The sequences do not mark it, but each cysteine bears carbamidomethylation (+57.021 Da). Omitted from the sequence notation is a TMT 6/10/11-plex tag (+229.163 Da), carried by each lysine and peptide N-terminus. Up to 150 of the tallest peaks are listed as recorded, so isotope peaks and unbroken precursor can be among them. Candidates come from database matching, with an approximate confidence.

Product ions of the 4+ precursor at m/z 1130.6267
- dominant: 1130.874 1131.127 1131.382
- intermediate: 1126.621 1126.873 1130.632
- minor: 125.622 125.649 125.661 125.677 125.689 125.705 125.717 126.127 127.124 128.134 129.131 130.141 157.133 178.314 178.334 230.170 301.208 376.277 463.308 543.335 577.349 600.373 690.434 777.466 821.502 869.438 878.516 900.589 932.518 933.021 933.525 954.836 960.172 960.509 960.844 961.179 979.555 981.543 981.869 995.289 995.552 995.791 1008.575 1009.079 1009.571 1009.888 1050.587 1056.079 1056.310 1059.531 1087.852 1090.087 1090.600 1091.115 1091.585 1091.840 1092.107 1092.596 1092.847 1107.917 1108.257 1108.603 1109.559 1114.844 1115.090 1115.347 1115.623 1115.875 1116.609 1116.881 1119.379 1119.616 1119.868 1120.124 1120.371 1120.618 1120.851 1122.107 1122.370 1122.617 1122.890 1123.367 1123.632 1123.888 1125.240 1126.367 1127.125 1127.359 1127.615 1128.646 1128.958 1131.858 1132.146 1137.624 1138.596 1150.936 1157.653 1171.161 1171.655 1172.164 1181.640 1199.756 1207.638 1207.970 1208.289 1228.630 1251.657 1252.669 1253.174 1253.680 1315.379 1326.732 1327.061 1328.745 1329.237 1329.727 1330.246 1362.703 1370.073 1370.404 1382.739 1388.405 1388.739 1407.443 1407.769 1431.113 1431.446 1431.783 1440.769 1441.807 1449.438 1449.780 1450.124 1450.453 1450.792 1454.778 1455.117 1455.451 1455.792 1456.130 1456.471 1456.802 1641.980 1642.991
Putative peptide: ALEKGIEILTDMSRPVELSDRETLLNSATTSLNSK, confident
Formula: C186[13C]12H339N48[15N]3O65S
Theoretical neutral mass: 4518.4823 Da
Cleavages seen: 18 of 34
Source protein: T-complex protein 1 subunit delta (CCT4, P50991)
Protein positions: 140-174
Observed mass: 4518.478 Da
Order not shown by the fragments: L2-E3, G5-E7, I8-D11, M12-R14, P15-E17, L18-D20, R21-L25
Explained peaks: 126.127 tag reporter, 127.124 tag reporter, 128.134 tag reporter, 129.131 tag reporter, 130.141 tag reporter, 230.170 whole tag, 301.208 b1, 376.277 y1, 463.308 y2, 543.335 b3, 577.349 y3, 600.373 b7^2+, 690.434 y4, 777.466 y5, 821.502 b11^2+, 878.516 y6, 900.589 b4, 932.518 y15^2+, 933.021 y15^2+ iso1, 933.525 y15^2+ iso2, 960.172 y24^3+, 960.509 y24^3+ iso1, 960.844 y24^3+ iso2, 961.179 y24^3+ iso3, 979.555 y7, 1008.575 b14^2+, 1009.079 b14^2+ iso1, 1050.587 y8, 1090.087 y18^2+, 1119.616 y9-18, 1126.367 precursor-17^4+, 1126.621 precursor-17^4+ iso1, 1126.873 precursor-17^4+ iso2, 1127.125 precursor-17^4+ iso3, 1130.632 precursor^4+, 1137.624 y9, 1171.161 b17^2+, 1171.655 b17^2+ iso1, 1172.164 b17^2+ iso2, 1199.756 b7, 1251.657 y10, 1252.669 y21^2+, 1253.174 y21^2+ iso1, 1253.680 y21^2+ iso2, 1328.745 b20^2+, 1329.237 b20^2+ iso1, 1329.727 b20^2+ iso2, 1641.980 b11, 1642.991 b11 iso1

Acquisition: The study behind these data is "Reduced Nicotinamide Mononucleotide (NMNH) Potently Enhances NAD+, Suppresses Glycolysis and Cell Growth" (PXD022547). In terms of species, the sample is from Homo sapiens. The digest was prepared with trypsin. Precursors were fragmented using HCD; instrument: Orbitrap Fusion Lumos.